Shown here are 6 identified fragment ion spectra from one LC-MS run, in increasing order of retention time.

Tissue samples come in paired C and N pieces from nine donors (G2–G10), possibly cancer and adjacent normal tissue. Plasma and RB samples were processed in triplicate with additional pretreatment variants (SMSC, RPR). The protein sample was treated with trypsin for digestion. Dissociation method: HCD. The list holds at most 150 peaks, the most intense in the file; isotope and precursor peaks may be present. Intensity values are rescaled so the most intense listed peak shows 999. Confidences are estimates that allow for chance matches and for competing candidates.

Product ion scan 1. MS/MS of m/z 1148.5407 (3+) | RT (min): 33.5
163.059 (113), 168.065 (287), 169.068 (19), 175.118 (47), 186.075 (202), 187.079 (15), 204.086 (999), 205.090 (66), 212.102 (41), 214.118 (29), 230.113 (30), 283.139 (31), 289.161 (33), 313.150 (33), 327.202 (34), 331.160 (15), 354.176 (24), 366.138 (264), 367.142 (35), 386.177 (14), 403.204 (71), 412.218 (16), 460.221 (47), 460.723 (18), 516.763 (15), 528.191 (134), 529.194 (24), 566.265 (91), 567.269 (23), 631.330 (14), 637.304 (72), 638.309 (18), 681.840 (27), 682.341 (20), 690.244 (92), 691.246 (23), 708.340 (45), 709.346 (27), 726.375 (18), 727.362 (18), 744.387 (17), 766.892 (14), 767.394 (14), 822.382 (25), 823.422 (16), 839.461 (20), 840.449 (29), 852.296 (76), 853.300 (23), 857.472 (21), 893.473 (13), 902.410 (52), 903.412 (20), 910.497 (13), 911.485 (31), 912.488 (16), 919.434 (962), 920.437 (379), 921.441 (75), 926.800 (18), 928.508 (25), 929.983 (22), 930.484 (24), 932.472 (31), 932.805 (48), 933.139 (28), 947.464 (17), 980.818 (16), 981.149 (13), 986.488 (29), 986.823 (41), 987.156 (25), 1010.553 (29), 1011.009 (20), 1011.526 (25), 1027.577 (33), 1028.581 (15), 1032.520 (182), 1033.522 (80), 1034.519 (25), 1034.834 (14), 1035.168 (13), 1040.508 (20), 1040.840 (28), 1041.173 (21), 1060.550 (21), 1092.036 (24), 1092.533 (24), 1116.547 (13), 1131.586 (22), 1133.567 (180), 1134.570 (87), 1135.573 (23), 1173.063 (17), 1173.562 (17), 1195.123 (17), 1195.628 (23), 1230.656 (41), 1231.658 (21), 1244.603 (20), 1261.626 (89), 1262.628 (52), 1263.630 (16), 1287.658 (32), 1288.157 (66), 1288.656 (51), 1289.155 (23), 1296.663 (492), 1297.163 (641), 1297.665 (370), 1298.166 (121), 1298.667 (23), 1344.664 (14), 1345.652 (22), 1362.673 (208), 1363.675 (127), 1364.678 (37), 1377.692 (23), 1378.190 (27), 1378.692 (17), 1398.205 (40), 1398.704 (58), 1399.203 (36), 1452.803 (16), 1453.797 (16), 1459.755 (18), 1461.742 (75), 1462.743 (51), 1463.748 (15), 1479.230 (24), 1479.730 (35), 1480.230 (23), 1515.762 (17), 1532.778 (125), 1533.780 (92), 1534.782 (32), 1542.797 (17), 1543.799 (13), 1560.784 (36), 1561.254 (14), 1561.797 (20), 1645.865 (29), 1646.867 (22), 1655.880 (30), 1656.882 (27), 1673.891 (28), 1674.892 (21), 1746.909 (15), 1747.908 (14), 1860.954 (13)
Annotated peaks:
mz,ion
168.065,oxonium HexNAc-2H2O
169.068,oxonium HexNAc-2H2O isotope
175.118,y1
186.075,oxonium HexNAc-H2O
187.079,oxonium HexNAc-H2O isotope
204.086,oxonium HexNAc
205.090,oxonium HexNAc isotope
212.102,PN internal
214.118,b2
230.113,TQ internal
283.139,PNA internal
289.161,y2
313.150,TQT-H2O internal
327.202,b3
331.160,TQT internal
354.176,PNAA internal
366.138,oxonium HexHexNAc
367.142,oxonium HexHexNAc isotope
386.177,y3-NH3
403.204,y3
460.221,y8^2+
460.723,y8^2+ isotope
516.763,y9^2+
528.191,oxonium Hex2HexNAc
529.194,oxonium Hex2HexNAc isotope
566.265,y4
567.269,y4 isotope
637.304,y5
638.309,y5 isotope
681.840,y12^2+
682.341,y12^2+ isotope
708.340,y6
709.346,y6 isotope
726.375,b7-H2O
727.362,b7-NH3
744.387,b7
766.892,y14^2+
767.394,y14^2+ isotope
822.382,y7
839.461,b8-H2O
840.449,b8-NH3
857.472,b8
902.410,y8-NH3
903.412,y8-NH3 isotope
910.497,b9-H2O
911.485,b9-NH3
912.488,b9-NH3 isotope
919.434,y8
920.437,y8 isotope
921.441,y8 2nd isotope
928.508,b9
932.472,Y2^3+
932.805,Y2^3+ isotope
933.139,Y2^3+ 2nd isotope
986.488,Y3^3+
986.823,Y3^3+ isotope
987.156,Y3^3+ 2nd isotope
1010.553,b10-NH3
1027.577,b10
1028.581,b10 isotope
1032.520,y9
1033.522,y9 isotope
1034.519,y9 2nd isotope
1040.508,Y4^3+
1040.840,Y4^3+ isotope
1041.173,Y4^3+ 2nd isotope
1116.547,y10-NH3
1133.567,y10
1134.570,y10 isotope
1135.573,y10 2nd isotope
1195.123,Y0^2+
1195.628,Y0^2+ isotope
1244.603,y11-NH3
1261.626,y11
1262.628,y11 isotope
1263.630,y11 2nd isotope
1296.663,Y1^2+
1297.163,Y1^2+ isotope
1297.665,Y1^2+ 2nd isotope
1298.166,Y1^2+ 3rd isotope
1344.664,y12-H2O
1345.652,y12-NH3
1362.673,y12
1363.675,y12 isotope
1364.678,y12 2nd isotope
1398.205,Y2^2+
1398.704,Y2^2+ isotope
1399.203,Y2^2+ 2nd isotope
1452.803,b14-H2O
1453.797,b14-NH3
1461.742,y13
1462.743,y13 isotope
1463.748,y13 2nd isotope
1479.230,Y3^2+
1479.730,Y3^2+ isotope
1480.230,Y3^2+ 2nd isotope
1515.762,y14-NH3
1532.778,y14
1533.780,y14 isotope
1534.782,y14 2nd isotope
1645.865,y15
1646.867,y15 isotope
1746.909,y16
1747.908,y16 isotope
1860.954,y17
Candidate: VN(HexNAc2Hex4)LTTNTIAVTQTLPNAAYNNR, probability 0.90
Error: -2.8 ppm
Explained intensity: 87%
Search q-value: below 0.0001

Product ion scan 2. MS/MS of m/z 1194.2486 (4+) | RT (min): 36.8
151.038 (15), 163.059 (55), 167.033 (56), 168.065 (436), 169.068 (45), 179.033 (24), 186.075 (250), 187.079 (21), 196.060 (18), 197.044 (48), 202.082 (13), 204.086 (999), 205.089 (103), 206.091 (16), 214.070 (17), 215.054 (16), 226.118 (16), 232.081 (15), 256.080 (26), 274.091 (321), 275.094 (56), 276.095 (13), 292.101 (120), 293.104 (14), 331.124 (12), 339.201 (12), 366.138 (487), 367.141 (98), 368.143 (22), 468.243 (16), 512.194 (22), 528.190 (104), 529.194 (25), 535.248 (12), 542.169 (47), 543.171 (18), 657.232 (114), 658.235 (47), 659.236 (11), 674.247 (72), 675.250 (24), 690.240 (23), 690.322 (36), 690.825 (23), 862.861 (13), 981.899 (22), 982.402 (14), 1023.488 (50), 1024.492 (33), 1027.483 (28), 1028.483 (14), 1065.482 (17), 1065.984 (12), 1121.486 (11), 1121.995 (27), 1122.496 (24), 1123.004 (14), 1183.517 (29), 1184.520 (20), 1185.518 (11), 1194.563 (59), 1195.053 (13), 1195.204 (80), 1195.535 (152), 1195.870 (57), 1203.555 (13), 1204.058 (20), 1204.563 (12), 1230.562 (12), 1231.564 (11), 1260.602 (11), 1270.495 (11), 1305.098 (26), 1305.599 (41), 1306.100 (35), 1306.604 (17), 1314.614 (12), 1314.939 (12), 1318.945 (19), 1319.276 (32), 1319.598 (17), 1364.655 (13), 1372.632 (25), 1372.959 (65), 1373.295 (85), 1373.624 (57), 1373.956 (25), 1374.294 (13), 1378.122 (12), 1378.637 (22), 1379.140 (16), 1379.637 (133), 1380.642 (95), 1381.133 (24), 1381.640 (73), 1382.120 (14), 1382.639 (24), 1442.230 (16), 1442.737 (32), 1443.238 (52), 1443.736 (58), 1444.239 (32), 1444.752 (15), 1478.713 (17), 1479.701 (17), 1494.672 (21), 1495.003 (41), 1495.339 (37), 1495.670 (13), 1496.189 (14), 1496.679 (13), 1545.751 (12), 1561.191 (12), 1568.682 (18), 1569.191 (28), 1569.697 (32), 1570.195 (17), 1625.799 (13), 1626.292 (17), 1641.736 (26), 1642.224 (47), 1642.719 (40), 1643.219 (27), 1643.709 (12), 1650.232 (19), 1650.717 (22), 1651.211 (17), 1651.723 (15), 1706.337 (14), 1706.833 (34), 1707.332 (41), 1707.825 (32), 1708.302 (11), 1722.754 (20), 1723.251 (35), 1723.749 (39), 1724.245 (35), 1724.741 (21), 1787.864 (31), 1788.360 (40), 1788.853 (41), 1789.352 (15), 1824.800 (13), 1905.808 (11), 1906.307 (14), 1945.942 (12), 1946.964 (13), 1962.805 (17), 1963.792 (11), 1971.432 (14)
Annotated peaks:
mz,ion
168.065,oxonium HexNAc-2H2O
169.068,oxonium HexNAc-2H2O isotope
186.075,oxonium HexNAc-H2O
187.079,oxonium HexNAc-H2O isotope
204.086,oxonium HexNAc
205.089,oxonium HexNAc isotope
206.091,oxonium HexNAc 2nd isotope
226.118,PQ internal
274.091,oxonium NeuAc-H2O
275.094,oxonium NeuAc-H2O isotope
276.095,oxonium NeuAc-H2O 2nd isotope
292.101,oxonium NeuAc
293.104,oxonium NeuAc isotope
339.201,PQL internal
366.138,oxonium HexHexNAc
367.141,oxonium HexHexNAc isotope
368.143,oxonium HexHexNAc 2nd isotope
468.243,PQLE internal
512.194,oxonium HexHexNAcFuc
528.190,oxonium Hex2HexNAc
529.194,oxonium Hex2HexNAc isotope
657.232,oxonium HexHexNAcNeuAc
658.235,oxonium HexHexNAcNeuAc isotope
659.236,oxonium HexHexNAcNeuAc 2nd isotope
690.322,y12^2+
690.825,y12^2+ isotope
1023.488,y9
1024.492,y9 isotope
1027.483,b9
1028.483,b9 isotope
1183.517,y10
1184.520,y10 isotope
1185.518,y10 2nd isotope
1203.555,Y0^2+
1204.058,Y0^2+ isotope
1204.563,Y0^2+ 2nd isotope
1305.098,Y1^2+
1305.599,Y1^2+ isotope
1306.100,Y1^2+ 2nd isotope
1306.604,Y1^2+ 3rd isotope
1378.122,Y1+Fuc^2+
1379.637,y12
1380.642,y12 isotope
1381.640,y12 2nd isotope
1382.639,y12 3rd isotope
1478.713,y13
1568.682,Y4^2+
1569.191,Y4^2+ isotope
1569.697,Y4^2+ 2nd isotope
1570.195,Y4^2+ 3rd isotope
1945.942,y17
Candidate: NVSC(cam)PQLEVPVC(cam)PSGFQLSC(cam)K, glycosylated (about 2368 Da of glycan, composition uncertain), probability 0.90

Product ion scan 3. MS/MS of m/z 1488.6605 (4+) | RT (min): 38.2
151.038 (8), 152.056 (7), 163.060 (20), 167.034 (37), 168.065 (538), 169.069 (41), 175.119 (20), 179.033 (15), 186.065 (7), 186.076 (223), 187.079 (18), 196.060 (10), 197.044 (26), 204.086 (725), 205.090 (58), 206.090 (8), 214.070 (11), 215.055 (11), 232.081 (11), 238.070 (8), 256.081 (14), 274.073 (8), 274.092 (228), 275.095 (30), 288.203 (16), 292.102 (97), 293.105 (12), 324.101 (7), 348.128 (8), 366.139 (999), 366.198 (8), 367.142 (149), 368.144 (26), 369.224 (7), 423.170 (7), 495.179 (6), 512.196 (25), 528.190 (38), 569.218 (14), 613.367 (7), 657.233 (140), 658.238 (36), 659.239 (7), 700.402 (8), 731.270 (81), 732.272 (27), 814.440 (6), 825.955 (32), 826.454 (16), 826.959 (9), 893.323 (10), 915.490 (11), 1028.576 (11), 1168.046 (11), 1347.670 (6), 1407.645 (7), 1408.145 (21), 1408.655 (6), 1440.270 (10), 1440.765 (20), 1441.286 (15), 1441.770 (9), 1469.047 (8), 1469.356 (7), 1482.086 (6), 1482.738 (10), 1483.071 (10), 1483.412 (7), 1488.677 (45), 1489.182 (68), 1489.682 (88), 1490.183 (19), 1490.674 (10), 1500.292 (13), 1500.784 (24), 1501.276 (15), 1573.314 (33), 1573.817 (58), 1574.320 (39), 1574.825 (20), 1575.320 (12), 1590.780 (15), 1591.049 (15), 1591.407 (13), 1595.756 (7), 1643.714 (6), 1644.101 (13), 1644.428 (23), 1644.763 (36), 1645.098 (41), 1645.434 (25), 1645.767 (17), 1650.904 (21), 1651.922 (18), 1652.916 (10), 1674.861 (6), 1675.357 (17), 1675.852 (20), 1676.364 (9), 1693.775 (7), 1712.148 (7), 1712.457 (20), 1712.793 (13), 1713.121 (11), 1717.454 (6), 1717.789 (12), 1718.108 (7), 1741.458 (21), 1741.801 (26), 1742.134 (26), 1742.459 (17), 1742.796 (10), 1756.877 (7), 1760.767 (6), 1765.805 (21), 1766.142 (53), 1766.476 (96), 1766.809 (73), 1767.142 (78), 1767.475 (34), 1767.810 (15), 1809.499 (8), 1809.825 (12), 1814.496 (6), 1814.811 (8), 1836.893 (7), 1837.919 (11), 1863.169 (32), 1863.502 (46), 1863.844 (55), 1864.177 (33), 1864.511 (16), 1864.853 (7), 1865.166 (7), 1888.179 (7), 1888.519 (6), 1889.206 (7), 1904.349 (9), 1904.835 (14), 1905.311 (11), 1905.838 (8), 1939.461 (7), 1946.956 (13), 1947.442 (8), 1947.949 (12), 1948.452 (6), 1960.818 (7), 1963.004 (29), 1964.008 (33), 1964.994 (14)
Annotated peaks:
mz,ion
168.065,oxonium HexNAc-2H2O
169.069,oxonium HexNAc-2H2O isotope
175.119,y1
186.076,oxonium HexNAc-H2O
187.079,oxonium HexNAc-H2O isotope
204.086,oxonium HexNAc
205.090,oxonium HexNAc isotope
206.090,oxonium HexNAc 2nd isotope
274.092,oxonium NeuAc-H2O
275.095,oxonium NeuAc-H2O isotope
288.203,y2
292.102,oxonium NeuAc
293.105,oxonium NeuAc isotope
366.139,oxonium HexHexNAc
367.142,oxonium HexHexNAc isotope
368.144,oxonium HexHexNAc 2nd isotope
512.196,oxonium HexHexNAcFuc
528.190,oxonium Hex2HexNAc
657.233,oxonium HexHexNAcNeuAc
658.238,oxonium HexHexNAcNeuAc isotope
659.239,oxonium HexHexNAcNeuAc 2nd isotope
825.955,y15^2+
826.454,y15^2+ isotope
826.959,y15^2+ 2nd isotope
915.490,y8
1028.576,y9
1500.292,Y1^2+
1500.784,Y1^2+ isotope
1501.276,Y1^2+ 2nd isotope
1573.314,Y1+Fuc^2+
1573.817,Y1+Fuc^2+ isotope
1574.320,Y1+Fuc^2+ 2nd isotope
1574.825,Y1+Fuc^2+ 3rd isotope
1650.904,y15
Candidate: RSNYTPITNVPPEVTVLTNSPVELR plus an N-glycan near 3155 Da; its composition is open, probability 0.90

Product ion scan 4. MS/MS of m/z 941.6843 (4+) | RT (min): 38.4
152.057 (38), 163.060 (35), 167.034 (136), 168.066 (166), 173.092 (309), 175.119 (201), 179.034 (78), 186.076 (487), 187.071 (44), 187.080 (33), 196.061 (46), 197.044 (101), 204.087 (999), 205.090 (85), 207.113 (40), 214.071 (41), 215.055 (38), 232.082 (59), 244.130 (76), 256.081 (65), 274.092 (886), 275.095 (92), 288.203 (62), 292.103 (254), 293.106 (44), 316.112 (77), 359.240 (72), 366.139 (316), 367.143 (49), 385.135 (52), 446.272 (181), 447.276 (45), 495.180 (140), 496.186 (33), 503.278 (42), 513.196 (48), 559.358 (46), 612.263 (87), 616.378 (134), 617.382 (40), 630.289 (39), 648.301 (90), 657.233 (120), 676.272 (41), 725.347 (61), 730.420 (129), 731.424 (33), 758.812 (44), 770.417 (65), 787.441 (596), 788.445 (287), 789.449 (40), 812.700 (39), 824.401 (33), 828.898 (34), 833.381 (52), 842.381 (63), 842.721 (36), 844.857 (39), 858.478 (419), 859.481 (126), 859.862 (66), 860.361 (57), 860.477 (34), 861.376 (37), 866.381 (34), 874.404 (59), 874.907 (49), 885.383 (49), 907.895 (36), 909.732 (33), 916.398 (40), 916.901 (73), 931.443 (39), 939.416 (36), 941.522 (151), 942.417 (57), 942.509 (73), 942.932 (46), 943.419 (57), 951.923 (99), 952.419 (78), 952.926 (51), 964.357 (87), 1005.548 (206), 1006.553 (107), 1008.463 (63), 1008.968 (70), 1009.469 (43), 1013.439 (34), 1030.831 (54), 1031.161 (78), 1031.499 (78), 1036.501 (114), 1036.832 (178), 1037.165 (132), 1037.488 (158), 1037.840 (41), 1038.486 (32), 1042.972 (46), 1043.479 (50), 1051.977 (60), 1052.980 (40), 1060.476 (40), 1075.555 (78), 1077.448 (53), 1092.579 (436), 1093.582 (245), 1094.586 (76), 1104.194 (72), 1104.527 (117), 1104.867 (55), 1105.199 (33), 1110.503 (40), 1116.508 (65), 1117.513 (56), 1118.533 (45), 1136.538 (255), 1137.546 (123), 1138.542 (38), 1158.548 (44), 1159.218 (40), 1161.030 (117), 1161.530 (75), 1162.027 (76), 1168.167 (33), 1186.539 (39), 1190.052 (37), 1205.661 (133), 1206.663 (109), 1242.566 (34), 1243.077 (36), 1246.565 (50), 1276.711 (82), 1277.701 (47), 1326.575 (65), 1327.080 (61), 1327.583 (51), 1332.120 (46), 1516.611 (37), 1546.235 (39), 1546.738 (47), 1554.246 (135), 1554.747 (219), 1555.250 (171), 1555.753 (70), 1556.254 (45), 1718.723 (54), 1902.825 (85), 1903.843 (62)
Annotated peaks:
mz,ion
168.066,oxonium HexNAc-2H2O
173.092,AT internal
175.119,y1
186.076,oxonium HexNAc-H2O
187.071,b2
187.080,oxonium HexNAc-H2O isotope
204.087,oxonium HexNAc
205.090,oxonium HexNAc isotope
274.092,oxonium NeuAc-H2O
275.095,oxonium NeuAc-H2O isotope
288.203,y2
292.103,oxonium NeuAc
293.106,oxonium NeuAc isotope
316.112,b3
359.240,y3
366.139,oxonium HexHexNAc
367.143,oxonium HexHexNAc isotope
446.272,y4
447.276,y4 isotope
503.278,y10^2+
559.358,y5
616.378,y6
617.382,y6 isotope
657.233,oxonium HexHexNAcNeuAc
730.420,y7
731.424,y7 isotope
770.417,y8-NH3
787.441,y8
788.445,y8 isotope
789.449,y8 2nd isotope
858.478,y9
859.481,y9 isotope
859.862,b16^2+
860.361,b16^2+ isotope
860.477,y9 2nd isotope
907.895,b17-NH3^2+
916.398,b17^2+
916.901,b17^2+ isotope
951.923,b18^2+
952.419,b18^2+ isotope
952.926,b18^2+ 2nd isotope
1005.548,y10
1006.553,y10 isotope
1008.463,b19^2+
1008.968,b19^2+ isotope
1009.469,b19^2+ 2nd isotope
1036.501,Y0^3+
1036.832,Y0^3+ isotope
1037.165,Y0^3+ 2nd isotope
1042.972,b20-H2O^2+
1043.479,b20-H2O^2+ isotope
1051.977,b20^2+
1075.555,y11-NH3
1092.579,y11
1093.582,y11 isotope
1094.586,y11 2nd isotope
1104.194,Y1^3+
1104.527,Y1^3+ isotope
1104.867,Y1^3+ 2nd isotope
1105.199,Y1^3+ 3rd isotope
1116.508,b21-H2O^2+
1161.030,b22^2+
1161.530,b22^2+ isotope
1162.027,b22^2+ 2nd isotope
1205.661,y12
1206.663,y12 isotope
1246.565,b12
1276.711,y13
1554.246,Y0^2+
1554.747,Y0^2+ isotope
1555.250,Y0^2+ 2nd isotope
1555.753,Y0^2+ 3rd isotope
1718.723,b16
1902.825,b18
1903.843,b18 isotope
Candidate: ADEATTQKQSGEDNQDLAISFAGNGLSALR with O-linked sugar of composition HexNAc1Hex1NeuAc1 (+656.228 Da) (unlocalised), probability 0.90

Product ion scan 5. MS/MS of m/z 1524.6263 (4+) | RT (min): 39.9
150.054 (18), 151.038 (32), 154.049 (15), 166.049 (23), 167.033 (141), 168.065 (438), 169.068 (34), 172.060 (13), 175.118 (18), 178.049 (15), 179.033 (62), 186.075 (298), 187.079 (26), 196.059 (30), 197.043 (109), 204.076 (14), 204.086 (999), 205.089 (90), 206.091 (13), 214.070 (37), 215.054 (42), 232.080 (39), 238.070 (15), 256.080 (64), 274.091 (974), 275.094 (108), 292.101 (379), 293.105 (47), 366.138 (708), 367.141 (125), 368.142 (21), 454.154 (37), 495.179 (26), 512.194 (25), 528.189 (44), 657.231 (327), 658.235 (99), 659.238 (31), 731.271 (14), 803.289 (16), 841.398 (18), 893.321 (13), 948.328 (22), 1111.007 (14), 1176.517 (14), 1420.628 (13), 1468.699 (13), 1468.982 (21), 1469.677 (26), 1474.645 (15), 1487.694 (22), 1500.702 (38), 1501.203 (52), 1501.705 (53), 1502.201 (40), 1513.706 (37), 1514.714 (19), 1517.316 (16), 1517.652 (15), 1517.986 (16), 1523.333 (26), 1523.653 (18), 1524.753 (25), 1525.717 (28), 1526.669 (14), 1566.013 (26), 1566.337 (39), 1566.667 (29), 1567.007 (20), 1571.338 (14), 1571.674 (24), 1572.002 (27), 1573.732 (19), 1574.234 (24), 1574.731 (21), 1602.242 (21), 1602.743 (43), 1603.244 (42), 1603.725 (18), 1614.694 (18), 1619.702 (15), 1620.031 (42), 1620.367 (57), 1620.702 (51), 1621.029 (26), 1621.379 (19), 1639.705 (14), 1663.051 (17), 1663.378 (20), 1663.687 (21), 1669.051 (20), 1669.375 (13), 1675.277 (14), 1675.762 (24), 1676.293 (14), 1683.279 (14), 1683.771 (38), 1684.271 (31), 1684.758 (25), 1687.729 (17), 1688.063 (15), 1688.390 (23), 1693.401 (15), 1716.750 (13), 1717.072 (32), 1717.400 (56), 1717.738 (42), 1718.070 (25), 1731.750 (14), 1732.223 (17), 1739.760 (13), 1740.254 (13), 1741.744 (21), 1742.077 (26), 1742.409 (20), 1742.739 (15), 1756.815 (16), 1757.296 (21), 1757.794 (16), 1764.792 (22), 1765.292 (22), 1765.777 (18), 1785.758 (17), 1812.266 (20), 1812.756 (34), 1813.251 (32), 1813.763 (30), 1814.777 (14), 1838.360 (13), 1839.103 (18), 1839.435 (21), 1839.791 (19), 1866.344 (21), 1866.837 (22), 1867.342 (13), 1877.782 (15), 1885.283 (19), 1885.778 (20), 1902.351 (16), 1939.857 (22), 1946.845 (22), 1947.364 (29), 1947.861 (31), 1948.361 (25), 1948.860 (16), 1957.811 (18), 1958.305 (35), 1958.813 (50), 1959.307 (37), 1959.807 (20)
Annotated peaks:
mz,ion
168.065,oxonium HexNAc-2H2O
169.068,oxonium HexNAc-2H2O isotope
175.118,y1
186.075,oxonium HexNAc-H2O
187.079,oxonium HexNAc-H2O isotope
204.086,oxonium HexNAc
205.089,oxonium HexNAc isotope
206.091,oxonium HexNAc 2nd isotope
274.091,oxonium NeuAc-H2O
275.094,oxonium NeuAc-H2O isotope
292.101,oxonium NeuAc
293.105,oxonium NeuAc isotope
366.138,oxonium HexHexNAc
367.141,oxonium HexHexNAc isotope
368.142,oxonium HexHexNAc 2nd isotope
512.194,oxonium HexHexNAcFuc
528.189,oxonium Hex2HexNAc
657.231,oxonium HexHexNAcNeuAc
658.235,oxonium HexHexNAcNeuAc isotope
659.238,oxonium HexHexNAcNeuAc 2nd isotope
841.398,b7
1176.517,b10
1469.677,b13-H2O
1487.694,b13
1500.702,Y1^2+
1501.203,Y1^2+ isotope
1501.705,Y1^2+ 2nd isotope
1502.201,Y1^2+ 3rd isotope
1573.732,Y1+Fuc^2+
1574.234,Y1+Fuc^2+ isotope
1574.731,Y1+Fuc^2+ 2nd isotope
1602.242,Y2^2+
1602.743,Y2^2+ isotope
1603.244,Y2^2+ 2nd isotope
1675.277,Y2+Fuc^2+
1683.279,Y3^2+
1683.771,Y3^2+ isotope
1684.271,Y3^2+ 2nd isotope
Candidate: VSLPC(cam)HFSTM(ox)PTLPPSYN(HexNAc5Hex6Fuc1NeuAc4)TSEFLR, probability 0.90
Error: -0.4 ppm
Explained intensity: 65%
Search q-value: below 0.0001

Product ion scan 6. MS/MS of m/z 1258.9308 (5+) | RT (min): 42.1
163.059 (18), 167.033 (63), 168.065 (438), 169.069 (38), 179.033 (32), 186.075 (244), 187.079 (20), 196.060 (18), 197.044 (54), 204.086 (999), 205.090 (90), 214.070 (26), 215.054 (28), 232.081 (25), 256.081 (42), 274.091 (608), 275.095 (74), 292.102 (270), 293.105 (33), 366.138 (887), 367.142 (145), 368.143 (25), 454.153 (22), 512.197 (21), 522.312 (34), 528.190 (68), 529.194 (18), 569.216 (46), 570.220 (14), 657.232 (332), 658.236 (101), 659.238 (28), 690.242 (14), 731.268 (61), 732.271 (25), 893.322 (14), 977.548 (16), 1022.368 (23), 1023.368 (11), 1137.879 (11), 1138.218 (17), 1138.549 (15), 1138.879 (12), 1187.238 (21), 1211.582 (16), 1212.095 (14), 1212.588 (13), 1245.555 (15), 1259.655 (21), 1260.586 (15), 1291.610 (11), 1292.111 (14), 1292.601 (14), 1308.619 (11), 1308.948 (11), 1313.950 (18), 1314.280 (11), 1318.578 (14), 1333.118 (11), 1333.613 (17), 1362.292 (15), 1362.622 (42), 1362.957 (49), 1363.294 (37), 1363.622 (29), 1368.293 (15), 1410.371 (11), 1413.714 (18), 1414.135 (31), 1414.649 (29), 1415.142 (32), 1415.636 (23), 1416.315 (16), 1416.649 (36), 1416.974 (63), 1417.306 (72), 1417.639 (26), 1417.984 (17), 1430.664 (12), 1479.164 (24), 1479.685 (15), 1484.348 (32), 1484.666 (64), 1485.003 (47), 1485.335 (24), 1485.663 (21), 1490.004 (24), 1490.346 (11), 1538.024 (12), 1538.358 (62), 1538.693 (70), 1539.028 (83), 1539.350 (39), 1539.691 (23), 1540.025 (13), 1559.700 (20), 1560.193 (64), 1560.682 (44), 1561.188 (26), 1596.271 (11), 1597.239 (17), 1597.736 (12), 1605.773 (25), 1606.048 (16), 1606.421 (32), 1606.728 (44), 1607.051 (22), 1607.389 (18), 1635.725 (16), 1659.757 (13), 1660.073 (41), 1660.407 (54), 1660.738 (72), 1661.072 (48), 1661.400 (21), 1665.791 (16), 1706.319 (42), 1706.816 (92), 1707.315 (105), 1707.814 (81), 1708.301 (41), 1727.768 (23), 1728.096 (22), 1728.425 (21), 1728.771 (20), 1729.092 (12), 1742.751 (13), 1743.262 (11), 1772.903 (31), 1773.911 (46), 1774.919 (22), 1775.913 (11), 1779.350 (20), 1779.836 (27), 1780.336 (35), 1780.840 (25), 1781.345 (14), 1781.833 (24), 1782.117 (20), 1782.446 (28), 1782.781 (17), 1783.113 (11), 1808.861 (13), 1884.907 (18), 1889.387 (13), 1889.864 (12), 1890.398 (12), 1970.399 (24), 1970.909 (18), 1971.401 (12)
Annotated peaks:
mz,ion
168.065,oxonium HexNAc-2H2O
169.069,oxonium HexNAc-2H2O isotope
186.075,oxonium HexNAc-H2O
187.079,oxonium HexNAc-H2O isotope
204.086,oxonium HexNAc
205.090,oxonium HexNAc isotope
274.091,oxonium NeuAc-H2O
275.095,oxonium NeuAc-H2O isotope
292.102,oxonium NeuAc
293.105,oxonium NeuAc isotope
366.138,oxonium HexHexNAc
367.142,oxonium HexHexNAc isotope
368.143,oxonium HexHexNAc 2nd isotope
512.197,oxonium HexHexNAcFuc
522.312,y4
528.190,oxonium Hex2HexNAc
529.194,oxonium Hex2HexNAc isotope
657.232,oxonium HexHexNAcNeuAc
658.236,oxonium HexHexNAcNeuAc isotope
659.238,oxonium HexHexNAcNeuAc 2nd isotope
977.548,y8
1137.879,Y1^3+
1138.218,Y1^3+ isotope
1138.549,Y1^3+ 2nd isotope
1138.879,Y1^3+ 3rd isotope
1211.582,y21^2+
1291.610,y22^2+
1292.111,y22^2+ isotope
1292.601,y22^2+ 2nd isotope
1308.619,b12-NH3
1413.714,y12
1665.791,y14
1706.319,Y1^2+
1706.816,Y1^2+ isotope
1707.315,Y1^2+ 2nd isotope
1707.814,Y1^2+ 3rd isotope
1779.350,Y1+Fuc^2+
Candidate: IN(HexNAc6Hex7Fuc1NeuAc2)GTQIC(cam)PNDLVAFHDFSSDLENVPHLR at M+1, probability 0.90
Explained intensity: 62%
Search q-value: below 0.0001